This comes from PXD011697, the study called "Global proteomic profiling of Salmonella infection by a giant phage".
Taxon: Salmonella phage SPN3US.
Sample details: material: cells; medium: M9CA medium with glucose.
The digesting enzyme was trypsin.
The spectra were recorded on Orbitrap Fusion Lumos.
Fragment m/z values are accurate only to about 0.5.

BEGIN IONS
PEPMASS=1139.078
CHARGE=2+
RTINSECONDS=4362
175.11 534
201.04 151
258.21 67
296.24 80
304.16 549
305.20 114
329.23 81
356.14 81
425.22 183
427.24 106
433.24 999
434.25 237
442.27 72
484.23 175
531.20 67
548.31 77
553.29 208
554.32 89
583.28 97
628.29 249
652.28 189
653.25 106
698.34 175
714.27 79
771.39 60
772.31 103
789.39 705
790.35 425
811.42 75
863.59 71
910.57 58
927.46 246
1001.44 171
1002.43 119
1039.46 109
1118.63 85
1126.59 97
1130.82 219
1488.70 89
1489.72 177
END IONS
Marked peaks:
| m/z | ion |
|---|---|
| 175.11 | y1+ |
| 304.16 | y2+ |
| 433.24 | y3+ |
| 548.31 | y4+ |
| 789.39 | y6+ |
| 1001.44 | y8+ |
| 714.27 | y12++ |
| 927.46 | y16++ |
| 296.24 | b3+ |
| 425.22 | b4+ |
| 553.29 | b5+ |
| 652.28 | b6+ |
| 1488.70 | b14+ |
| 531.20 | y4-NH3+ |
| 771.39 | y6-H2O+ |
| 772.31 | y6-NH3+ |
| 434.25 | y3+ isotope |
| 554.32 | b5+ isotope |
| 653.25 | b6+ isotope |
| 790.35 | y6+ isotope |
| 1002.43 | y8+ isotope |
Match: (pyro)-QLAEQVQAGVLRPDQIDEER [99%]
Modifications: cyclisation to pyroglutamate on the N-terminus; Calculated monoisotopic mass: 2276.1397 Da; Bond coverage: 11 of 19; Precursor neutral mass: 2276.141 Da